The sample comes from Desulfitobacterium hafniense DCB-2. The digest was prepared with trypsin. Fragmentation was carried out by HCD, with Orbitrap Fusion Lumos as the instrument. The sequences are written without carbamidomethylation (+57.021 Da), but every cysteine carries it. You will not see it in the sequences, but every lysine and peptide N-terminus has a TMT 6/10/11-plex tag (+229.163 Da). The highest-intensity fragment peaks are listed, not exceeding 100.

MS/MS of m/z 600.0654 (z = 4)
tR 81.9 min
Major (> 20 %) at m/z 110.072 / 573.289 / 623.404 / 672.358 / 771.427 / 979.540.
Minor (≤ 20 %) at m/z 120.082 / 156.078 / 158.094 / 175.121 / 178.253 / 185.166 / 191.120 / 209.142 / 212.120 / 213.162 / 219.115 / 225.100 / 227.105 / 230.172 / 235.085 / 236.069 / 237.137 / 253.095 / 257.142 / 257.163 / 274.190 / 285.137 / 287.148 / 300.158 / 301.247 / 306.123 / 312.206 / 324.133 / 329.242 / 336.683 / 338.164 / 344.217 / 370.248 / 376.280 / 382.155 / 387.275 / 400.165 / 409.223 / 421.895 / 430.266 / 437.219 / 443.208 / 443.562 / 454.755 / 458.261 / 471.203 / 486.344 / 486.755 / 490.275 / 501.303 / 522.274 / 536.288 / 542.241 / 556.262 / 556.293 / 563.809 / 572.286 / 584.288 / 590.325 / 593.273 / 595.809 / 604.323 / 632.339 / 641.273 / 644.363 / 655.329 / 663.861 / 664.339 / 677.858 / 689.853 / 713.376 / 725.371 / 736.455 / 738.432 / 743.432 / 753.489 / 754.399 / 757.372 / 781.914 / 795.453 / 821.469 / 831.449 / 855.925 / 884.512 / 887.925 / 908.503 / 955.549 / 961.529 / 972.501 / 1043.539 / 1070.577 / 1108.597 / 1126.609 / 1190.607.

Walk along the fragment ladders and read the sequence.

Since the precursor at m/z 600.0654 has charge 4+, its neutral mass is 2396.232 Da.

y fragments, read from the C-terminus, starting with one water and one proton (19.018):
y1 175.121: +156.103 = R
y2 274.190: +99.069 = V
y3 387.275: +113.085 = L/I
y4 486.344: +99.069 = V
y5 623.404: +137.060 = H
y6 738.432: +115.028 = D
y8 972.501: +234.069 = possibly M(+15.99) + S
y9 1043.539: +71.038 = A
y10 1190.607: +147.068 = F
Remaining mass between the last y ion and MH+: 1206.63 = a stretch of undetermined residues

Reading from the N-terminal end, the b series starts at a proton (1.007):
b1 344.217: +343.210 = N with the terminal +229.16
b2 458.261: +114.044 = N
b3 573.289: +115.028 = D
b4 672.358: +99.069 = V
b5 771.427: +99.069 = V
b6 884.512: +113.085 = L/I
b7 955.549: +71.037 = A
b8 1070.577: +115.028 = D

The complement of y 1190.607 lies 137.06 from b 1070.577: H

Together the steps give NNDVVLADHFA(234.069 Da)DHVLVR, with each open stretch written as its mass. L is written for L/I.

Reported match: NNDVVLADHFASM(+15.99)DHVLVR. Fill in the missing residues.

The gap of 234.069 is SM(+15.99), calculated 234.067.
Whole peptide: calculated 2396.211 Da, measured 2396.232.

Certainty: 99%
Peak identities:
- 110.072: H immonium
- 120.082: F immonium
- 158.094: y1-17
- 175.121: y1
- 185.166: internal VL-28
- 191.120: internal FA-28
- 209.142: internal HV-28
- 213.162: internal VL
- 219.115: internal FA
- 225.100: internal DH-28
- 230.172: cleaved tag
- 237.137: internal HV
- 253.095: internal DH
- 257.142: internal HF-28
- 257.163: y2-17
- 274.190: y2
- 285.137: internal HF
- 300.158: internal LAD
- 312.206: y5(2+)
- 324.133: internal ADH
- 344.217: b1
- 370.248: y3-17
- 387.275: y3
- 400.165: internal DHF
- 430.266: a2
- 437.219: internal LADH
- 443.208: internal HFAS
- 454.755: y8-64(2+)
- 458.261: b2
- 471.203: internal ADHF
- 486.344: y4
- 486.755: y8(2+)
- 490.275: y9-64(2+)
- 522.274: y9(2+)
- 556.262: b3-17
- 563.809: y10-64(2+)
- 573.289: b3
- 595.809: y10(2+)
- 604.323: b9(2+)
- 623.404: y5
- 632.339: y11-64(2+)
- 644.363: a4
- 655.329: b4-17
- 664.339: y11(2+)
- 672.358: b4
- 677.858: b10(2+)
- 713.376: b11(2+)
- 725.371: y13-64(2+)
- 738.432: y6
- 743.432: a5
- 754.399: b5-17
- 757.372: y13(2+)
- 771.427: b5
- 821.469: y7-64
- 884.512: b6
- 887.925: b14(2+)
- 908.503: y8-64
- 955.549: b7
- 972.501: y8
- 979.540: y9-64
- 1043.539: y9
- 1070.577: b8
- 1126.609: y10-64
- 1190.607: y10